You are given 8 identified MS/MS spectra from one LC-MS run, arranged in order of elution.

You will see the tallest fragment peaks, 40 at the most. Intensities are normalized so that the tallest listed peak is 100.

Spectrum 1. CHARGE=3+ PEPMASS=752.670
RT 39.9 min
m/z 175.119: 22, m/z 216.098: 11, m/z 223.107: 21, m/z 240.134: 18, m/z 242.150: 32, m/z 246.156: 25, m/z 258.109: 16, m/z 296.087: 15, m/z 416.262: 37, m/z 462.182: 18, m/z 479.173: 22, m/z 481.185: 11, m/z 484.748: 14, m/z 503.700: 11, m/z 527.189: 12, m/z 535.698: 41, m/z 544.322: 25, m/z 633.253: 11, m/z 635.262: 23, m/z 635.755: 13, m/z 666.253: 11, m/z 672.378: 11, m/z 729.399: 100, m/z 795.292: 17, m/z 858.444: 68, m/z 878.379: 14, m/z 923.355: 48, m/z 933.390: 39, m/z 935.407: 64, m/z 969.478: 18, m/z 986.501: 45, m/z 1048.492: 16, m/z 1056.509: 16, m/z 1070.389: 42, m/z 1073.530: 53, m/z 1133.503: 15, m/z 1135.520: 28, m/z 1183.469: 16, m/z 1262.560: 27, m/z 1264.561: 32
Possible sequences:
#1 SYDHYEQM(ox)LSQEGQQGLAR [0.99]
Annotated peaks: 175.119 [y_1+], 216.098 [internal SQ], 223.107 [a_2+], 242.150 [internal GLA], 246.156 [y_2+], 258.109 [internal EQ], 416.262 [y_4+], 462.182 [b_7++], 484.748 [y_9-H2O++], 527.189 [b_8-NH3++], 535.698 [b_8++], 544.322 [y_5+], 635.755 [b_10++], 666.253 [b_5+], 672.378 [y_6+], 729.399 [y_7+], 795.292 [b_6+], 858.444 [y_8+], 923.355 [b_7+], 969.478 [y_9-NH3+], 986.501 [y_9+], 1056.509 [y_10-NH3+], 1070.389 [b_8+], 1073.530 [y_10+], 1183.469 [b_9+]

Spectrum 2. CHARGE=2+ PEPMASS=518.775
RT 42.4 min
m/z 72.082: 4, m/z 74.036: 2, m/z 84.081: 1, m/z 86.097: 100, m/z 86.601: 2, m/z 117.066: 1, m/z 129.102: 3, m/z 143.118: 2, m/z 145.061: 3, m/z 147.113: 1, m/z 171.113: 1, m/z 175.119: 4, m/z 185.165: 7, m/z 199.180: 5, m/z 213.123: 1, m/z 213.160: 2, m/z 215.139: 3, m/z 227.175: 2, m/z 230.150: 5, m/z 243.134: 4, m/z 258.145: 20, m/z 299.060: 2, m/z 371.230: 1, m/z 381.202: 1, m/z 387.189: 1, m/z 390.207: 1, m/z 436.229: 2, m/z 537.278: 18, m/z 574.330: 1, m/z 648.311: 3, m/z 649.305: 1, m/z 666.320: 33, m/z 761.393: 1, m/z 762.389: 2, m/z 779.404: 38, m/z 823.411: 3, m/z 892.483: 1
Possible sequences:
#1 SGIIETNFR [0.99]
Annotated peaks: 86.097 [immonium L/I], 117.066 [a_2+], 143.118 [internal GI-CO], 145.061 [b_2+], 171.113 [internal GI], 175.119 [y_1+], 199.180 [internal II-CO], 215.139 [internal IE-CO], 227.175 [internal II], 230.150 [a_3+], 243.134 [internal IE], 258.145 [b_3+], 371.230 [b_4+], 381.202 [y_6-H2O++], 390.207 [y_6++], 436.229 [y_3+], 537.278 [y_4+], 648.311 [y_5-H2O+], 666.320 [y_5+], 761.393 [y_6-H2O+], 779.404 [y_6+], 892.483 [y_7+]

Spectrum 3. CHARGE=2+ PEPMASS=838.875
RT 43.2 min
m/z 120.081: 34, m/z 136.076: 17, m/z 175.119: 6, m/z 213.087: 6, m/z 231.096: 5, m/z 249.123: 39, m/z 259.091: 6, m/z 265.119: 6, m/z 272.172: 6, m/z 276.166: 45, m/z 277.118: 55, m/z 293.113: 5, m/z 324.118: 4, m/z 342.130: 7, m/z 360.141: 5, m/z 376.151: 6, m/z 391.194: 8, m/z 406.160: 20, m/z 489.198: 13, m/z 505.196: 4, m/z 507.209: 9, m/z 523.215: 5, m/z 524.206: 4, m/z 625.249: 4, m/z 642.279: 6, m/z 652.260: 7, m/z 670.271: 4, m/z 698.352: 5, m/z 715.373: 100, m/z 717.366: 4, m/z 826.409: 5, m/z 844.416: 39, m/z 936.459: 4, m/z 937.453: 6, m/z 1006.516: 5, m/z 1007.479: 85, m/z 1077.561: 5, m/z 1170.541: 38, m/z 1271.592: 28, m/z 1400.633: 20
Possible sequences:
#1 FEETYYEPQVDTR [0.99]
Annotated peaks: 120.081 [immonium F], 136.076 [immonium Y], 175.119 [y_1+], 213.087 [internal ET-H2O], 231.096 [internal ET], 249.123 [a_2+], 259.091 [internal EE], 265.119 [internal TY], 276.166 [y_2+], 277.118 [b_2+], 293.113 [internal YE], 342.130 [internal EET-H2O], 360.141 [internal EET], 391.194 [y_3+], 406.160 [b_3+], 489.198 [b_4-H2O+], 507.209 [b_4+], 642.279 [a_5+], 652.260 [b_5-H2O+], 670.271 [b_5+], 698.352 [y_6-NH3+], 715.373 [y_6+], 826.409 [y_7-H2O+], 844.416 [y_7+], 1007.479 [y_8+], 1170.541 [y_9+], 1271.592 [y_10+], 1400.633 [y_11+]

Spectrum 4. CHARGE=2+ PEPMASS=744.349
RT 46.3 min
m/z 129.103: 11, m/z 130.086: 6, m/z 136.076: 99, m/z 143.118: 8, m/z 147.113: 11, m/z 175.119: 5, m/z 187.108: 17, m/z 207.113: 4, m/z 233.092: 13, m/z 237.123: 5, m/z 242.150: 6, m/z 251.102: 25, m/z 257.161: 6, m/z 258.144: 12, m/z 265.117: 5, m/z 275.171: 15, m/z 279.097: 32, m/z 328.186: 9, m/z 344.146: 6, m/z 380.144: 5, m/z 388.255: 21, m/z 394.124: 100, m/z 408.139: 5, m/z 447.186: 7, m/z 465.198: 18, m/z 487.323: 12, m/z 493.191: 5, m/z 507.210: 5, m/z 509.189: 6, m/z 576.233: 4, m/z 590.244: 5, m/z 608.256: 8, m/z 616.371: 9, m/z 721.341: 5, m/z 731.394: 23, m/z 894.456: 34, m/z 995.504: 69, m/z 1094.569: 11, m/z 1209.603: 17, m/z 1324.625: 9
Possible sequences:
#1 YDDVTYDEVLQK [0.99]
Annotated peaks: 129.103 [y_1-H2O+], 130.086 [y_1-NH3+], 136.076 [immonium Y], 147.113 [y_1+], 237.123 [internal TY-CO], 242.150 [internal LQ], 251.102 [a_2+], 257.161 [y_2-H2O+], 258.144 [y_2-NH3+], 265.117 [internal TY], 275.171 [y_2+], 279.097 [b_2+], 344.146 [internal DEV], 380.144 [internal TYD], 388.255 [y_3+], 394.124 [b_3+], 408.139 [internal YDE], 465.198 [a_4+], 487.323 [y_4+], 493.191 [b_4+], 507.210 [internal YDEV], 509.189 [internal TYDE], 576.233 [b_5-H2O+], 616.371 [y_5+], 731.394 [y_6+], 894.456 [y_7+], 995.504 [y_8+], 1094.569 [y_9+], 1209.603 [y_10+], 1324.625 [y_11+]

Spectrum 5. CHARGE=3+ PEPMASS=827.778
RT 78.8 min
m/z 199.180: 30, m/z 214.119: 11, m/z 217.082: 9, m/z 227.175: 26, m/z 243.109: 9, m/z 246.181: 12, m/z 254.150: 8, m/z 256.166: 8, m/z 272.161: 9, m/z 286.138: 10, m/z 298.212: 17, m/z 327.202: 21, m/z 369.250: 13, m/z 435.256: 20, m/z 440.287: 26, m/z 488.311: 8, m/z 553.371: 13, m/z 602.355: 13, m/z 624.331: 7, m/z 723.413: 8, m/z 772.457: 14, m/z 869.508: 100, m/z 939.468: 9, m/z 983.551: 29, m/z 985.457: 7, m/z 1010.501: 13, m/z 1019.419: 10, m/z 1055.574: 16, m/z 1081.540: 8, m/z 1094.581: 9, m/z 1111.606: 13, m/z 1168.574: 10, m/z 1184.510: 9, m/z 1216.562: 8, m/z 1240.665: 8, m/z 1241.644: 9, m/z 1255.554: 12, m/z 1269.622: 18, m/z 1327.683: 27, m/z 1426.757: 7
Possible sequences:
#1 ILAAALSTANEVSEQNPGLNLEVK [0.99]
Annotated peaks: 199.180 [a_2+], 214.119 [internal AAA], 217.082 [internal SE], 227.175 [b_2+], 243.109 [internal QN], 246.181 [y_2+], 254.150 [internal ALS-H2O], 256.166 [internal LAA], 272.161 [internal ALS], 298.212 [b_3+], 327.202 [internal LAAA], 369.250 [b_4+], 435.256 [y_8++], 440.287 [b_5+], 488.311 [y_4+], 553.371 [b_6+], 602.355 [y_5+], 624.331 [internal PGLNLE], 772.457 [y_7+], 869.508 [y_8+], 983.551 [y_9+], 1055.574 [b_11+], 1094.581 [y_10-NH3+], 1111.606 [y_10+], 1327.683 [y_12+], 1426.757 [y_13+]

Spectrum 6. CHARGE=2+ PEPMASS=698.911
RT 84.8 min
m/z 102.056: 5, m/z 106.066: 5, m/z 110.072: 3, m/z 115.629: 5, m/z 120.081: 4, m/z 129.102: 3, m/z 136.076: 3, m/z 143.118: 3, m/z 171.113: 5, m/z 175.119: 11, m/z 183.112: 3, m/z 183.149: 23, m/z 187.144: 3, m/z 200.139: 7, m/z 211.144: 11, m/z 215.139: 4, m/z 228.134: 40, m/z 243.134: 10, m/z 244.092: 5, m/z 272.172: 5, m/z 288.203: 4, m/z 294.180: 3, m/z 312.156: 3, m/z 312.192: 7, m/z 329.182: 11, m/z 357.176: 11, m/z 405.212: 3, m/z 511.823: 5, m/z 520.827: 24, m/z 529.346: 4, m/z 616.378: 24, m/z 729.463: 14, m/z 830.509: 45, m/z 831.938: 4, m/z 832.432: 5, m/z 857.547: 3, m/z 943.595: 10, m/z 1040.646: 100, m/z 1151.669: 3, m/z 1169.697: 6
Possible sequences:
#1 GGLEPITISQIIR [0.99]
Annotated peaks: 102.056 [immonium E], 143.118 [internal GL-CO], 171.113 [internal GL], 175.119 [y_1+], 183.149 [internal PI-CO], 187.144 [internal IT-CO], 200.139 [a_3+], 211.144 [internal PI], 215.139 [internal IT], 228.134 [b_3+], 243.134 [internal LE], 288.203 [y_2+], 294.180 [internal PIT-H2O], 312.192 [internal PIT], 329.182 [a_4+], 357.176 [b_4+], 511.823 [y_9-H2O++], 520.827 [y_9++], 529.346 [y_4+], 616.378 [y_5+], 729.463 [y_6+], 830.509 [y_7+], 943.595 [y_8+], 1040.646 [y_9+], 1151.669 [y_10-H2O+], 1169.697 [y_10+]

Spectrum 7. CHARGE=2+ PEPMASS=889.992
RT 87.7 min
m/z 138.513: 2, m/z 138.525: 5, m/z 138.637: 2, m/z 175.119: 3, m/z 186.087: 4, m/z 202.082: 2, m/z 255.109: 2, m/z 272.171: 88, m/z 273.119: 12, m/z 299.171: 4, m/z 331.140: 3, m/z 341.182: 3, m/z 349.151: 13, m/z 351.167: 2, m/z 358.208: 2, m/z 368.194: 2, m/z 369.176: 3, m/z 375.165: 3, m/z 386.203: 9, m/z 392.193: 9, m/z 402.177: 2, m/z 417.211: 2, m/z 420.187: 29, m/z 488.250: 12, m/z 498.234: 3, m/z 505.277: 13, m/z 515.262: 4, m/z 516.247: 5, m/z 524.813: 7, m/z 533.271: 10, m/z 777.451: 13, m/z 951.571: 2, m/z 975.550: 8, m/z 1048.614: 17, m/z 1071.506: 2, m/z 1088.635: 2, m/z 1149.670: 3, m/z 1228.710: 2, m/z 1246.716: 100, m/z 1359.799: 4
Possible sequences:
#1 FSNALPTPPVALIADPR [0.99]
Annotated peaks: 175.119 [y_1+], 186.087 [internal NA], 202.082 [internal SN], 255.109 [internal SNA-H2O], 272.171 [y_2+], 273.119 [internal SNA], 299.171 [internal NAL], 331.140 [b_3-H2O+], 349.151 [b_3+], 386.203 [internal SNAL], 392.193 [a_4+], 402.177 [b_4-H2O+], 420.187 [b_4+], 505.277 [a_5+], 515.262 [b_5-H2O+], 516.247 [b_5-NH3+], 524.813 [y_10++], 533.271 [b_5+], 951.571 [y_9+], 1048.614 [y_10+], 1149.670 [y_11+], 1228.710 [y_12-H2O+], 1246.716 [y_12+], 1359.799 [y_13+]

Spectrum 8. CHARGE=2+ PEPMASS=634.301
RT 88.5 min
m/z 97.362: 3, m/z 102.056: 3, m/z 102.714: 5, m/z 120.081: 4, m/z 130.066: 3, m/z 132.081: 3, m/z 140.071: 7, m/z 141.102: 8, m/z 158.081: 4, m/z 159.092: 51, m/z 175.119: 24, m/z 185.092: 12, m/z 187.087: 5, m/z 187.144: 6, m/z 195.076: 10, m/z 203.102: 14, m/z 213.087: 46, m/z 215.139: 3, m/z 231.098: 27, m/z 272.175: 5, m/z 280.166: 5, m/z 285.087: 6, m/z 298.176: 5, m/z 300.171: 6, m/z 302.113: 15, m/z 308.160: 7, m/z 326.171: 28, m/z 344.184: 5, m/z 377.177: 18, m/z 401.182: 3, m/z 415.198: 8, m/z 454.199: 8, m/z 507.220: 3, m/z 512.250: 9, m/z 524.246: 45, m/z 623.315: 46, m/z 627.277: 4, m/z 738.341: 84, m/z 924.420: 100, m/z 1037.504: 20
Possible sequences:
#1 ETIWDVFSDR [0.99]
Annotated peaks: 102.056 [a_1+], 120.081 [immonium F], 159.092 [immonium W], 175.119 [y_1+], 187.144 [internal TI-CO], 203.102 [a_2+], 213.087 [b_2-H2O+], 215.139 [internal TI], 231.098 [b_2+], 272.175 [internal IW-CO], 300.171 [internal IW], 302.113 [internal WD], 326.171 [b_3-H2O+], 344.184 [b_3+], 377.177 [y_3+], 401.182 [internal WDV], 415.198 [internal IWD], 454.199 [y_7-NH3++], 507.220 [y_4-NH3+], 512.250 [b_4-H2O+], 524.246 [y_4+], 623.315 [y_5+], 627.277 [b_5-H2O+], 738.341 [y_6+], 924.420 [y_7+], 1037.504 [y_8+]

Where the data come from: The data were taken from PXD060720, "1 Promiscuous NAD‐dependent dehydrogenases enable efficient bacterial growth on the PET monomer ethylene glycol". Sample species: Paracoccus denitrificans SD1. Protease: trypsin. Data were collected with HCD fragmentation on Orbitrap Exploris 480.